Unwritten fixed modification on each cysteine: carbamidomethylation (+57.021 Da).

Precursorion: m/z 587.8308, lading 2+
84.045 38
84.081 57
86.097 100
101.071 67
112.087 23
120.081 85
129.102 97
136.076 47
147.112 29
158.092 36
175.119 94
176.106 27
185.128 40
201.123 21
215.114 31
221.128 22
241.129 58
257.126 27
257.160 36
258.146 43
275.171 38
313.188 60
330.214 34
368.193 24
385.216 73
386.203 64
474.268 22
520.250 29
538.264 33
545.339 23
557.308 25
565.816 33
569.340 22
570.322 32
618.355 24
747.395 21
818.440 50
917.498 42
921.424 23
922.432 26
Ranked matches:
1) TRVAEVSSLGR [secure]
Molecular formula: C48H87N17O17 | Calculated mass: 1173.6466 Da | Precursor error: +0.4 ppm | Backbone bonds with an ion: 5 of 10 | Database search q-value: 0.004 | Measured neutral mass: 1173.647 Da | Order not shown by the fragments: T1-R2, V6-G10
Fragment matches:
86.097	L/I immonium
175.119	y1+
241.129	b2-NH3+
818.440	y8+
258.146	internal SLG
917.498	y9+
84.045	E-H2O immonium
158.092	y1-NH3+
215.114	y2-NH3+
557.308	b5+
618.355	y6+
112.087	R-NH3 immonium
747.395	y7+

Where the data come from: The digesting enzyme was trypsin. Acquisition: HCD on Q Exactive.